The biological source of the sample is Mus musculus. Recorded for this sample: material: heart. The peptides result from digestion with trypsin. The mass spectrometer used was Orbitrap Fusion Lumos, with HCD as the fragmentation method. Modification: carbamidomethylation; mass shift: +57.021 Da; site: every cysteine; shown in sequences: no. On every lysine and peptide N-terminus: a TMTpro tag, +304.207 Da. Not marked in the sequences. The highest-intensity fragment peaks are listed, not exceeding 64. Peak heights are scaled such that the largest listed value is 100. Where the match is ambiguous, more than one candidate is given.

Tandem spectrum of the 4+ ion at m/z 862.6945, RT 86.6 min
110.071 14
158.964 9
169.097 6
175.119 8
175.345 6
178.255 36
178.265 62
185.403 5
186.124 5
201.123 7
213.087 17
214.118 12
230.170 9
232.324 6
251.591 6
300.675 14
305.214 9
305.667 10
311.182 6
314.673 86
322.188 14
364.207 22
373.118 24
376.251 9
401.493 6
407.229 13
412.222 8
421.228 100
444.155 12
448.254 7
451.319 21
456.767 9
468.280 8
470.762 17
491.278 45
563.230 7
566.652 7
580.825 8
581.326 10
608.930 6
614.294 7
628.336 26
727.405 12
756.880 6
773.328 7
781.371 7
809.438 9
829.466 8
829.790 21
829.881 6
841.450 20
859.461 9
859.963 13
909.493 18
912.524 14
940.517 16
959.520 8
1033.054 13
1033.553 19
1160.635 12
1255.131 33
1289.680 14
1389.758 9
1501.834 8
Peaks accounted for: 421.228: b5(2+), 314.673: b3(2+), 491.278: b2, 628.336: b3, 373.118: internal PDC, 364.207: b4(2+), 841.450: b5, 1033.553: y15(2+) M+1, 213.087: internal PD, 470.762: b6(2+), 940.517: b6, 912.524: a6, 322.188: y2, 1289.680: y8, 110.071: imm(H), 859.963: y12(2+) M+1, 1033.054: y15(2+), 727.405: b4, 1160.635: y7, 214.118: internal VN, 444.155: internal PDCA, 305.667: b3-H2O(2+), 581.326: y7(2+) M+1, 376.251: b1, 859.461: y12(2+), 305.214: intact tag, 412.222: b5-H2O(2+), 175.119: y1, 580.825: y7(2+), 1501.834: y10, 959.520: y14(2+), 614.294: y4, 201.123: internal TV, 186.124: internal VN-CO
Putative peptide: AN[+0.9840]HVNVPDCAFTVTDLVEGGKYEFR (0.99)
Modified residues: deamidation on N2
Chemical formula: C141[13C]14H237N35[15N]4O47S
Theoretical neutral mass: 3446.7426 Da
Intensity explained: 63%
Bond coverage: 15 of 24
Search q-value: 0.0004
Protein match: Titin (Ttn, A2ASS6)
Position in protein: 22112-22136
Taxon: Mus musculus
Order taken from the database: P7-A10, T12-V13, T14-D15, L16-V17, G19-K21, Y22-E23